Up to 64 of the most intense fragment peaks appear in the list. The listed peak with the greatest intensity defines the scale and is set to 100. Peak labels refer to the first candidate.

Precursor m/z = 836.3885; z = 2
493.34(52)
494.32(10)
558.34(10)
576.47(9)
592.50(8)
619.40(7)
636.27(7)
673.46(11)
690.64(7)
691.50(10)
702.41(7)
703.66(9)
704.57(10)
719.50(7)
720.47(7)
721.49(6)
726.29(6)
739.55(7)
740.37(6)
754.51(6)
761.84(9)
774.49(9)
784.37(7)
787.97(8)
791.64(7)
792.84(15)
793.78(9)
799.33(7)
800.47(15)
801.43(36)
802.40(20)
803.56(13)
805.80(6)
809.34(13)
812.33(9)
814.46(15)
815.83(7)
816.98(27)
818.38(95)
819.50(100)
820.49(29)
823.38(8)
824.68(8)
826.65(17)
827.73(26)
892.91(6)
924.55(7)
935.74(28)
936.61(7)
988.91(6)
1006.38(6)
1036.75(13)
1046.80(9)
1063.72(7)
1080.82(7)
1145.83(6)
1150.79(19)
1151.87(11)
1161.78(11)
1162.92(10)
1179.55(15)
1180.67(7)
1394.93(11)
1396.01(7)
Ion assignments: y4+ 493.34, y5+ 592.50, b5-NH3+ 619.40, b5+ 636.27, b6-H2O+ 719.50, b6-NH3+ 720.47, y6+ 739.55, b7-H2O+ 818.38, b7-NH3+ or y7-NH3+ 819.50, p-H2O++ 827.73, y8+ 935.74, y8+ isotope 936.61, y9+ 1036.75, b9-NH3+ 1063.72, b9+ 1080.82, y10+ 1150.79, y10+ isotope 1151.87, b10-H2O+ 1161.78, b10-H2O+ isotope 1162.92, b10+ 1179.55, b10+ isotope 1180.67, y12+ 1394.93, y12+ isotope 1396.01
Best hit: YNDENTVPFVTMNK
Probability correct: 0.99
Close rivals: none
Intensity explained: 52%
Bonds covered: 7 of 13
Neutral mass: 1670.762 Da
Order not shown by the fragments: Y1-N2, D3-E4, V7-P8, T11-K14

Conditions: Derived from Selaginella moellendorffii. Experimental condition: run type: fraction series; material: green tissue; extract: native protein extract, size exclusion chromatography; fraction: SEC fraction 12. Digested with trypsin. The mass spectrometer used for acquisition was Orbitrap Fusion Lumos. Fragment m/z values are accurate only to about 0.5.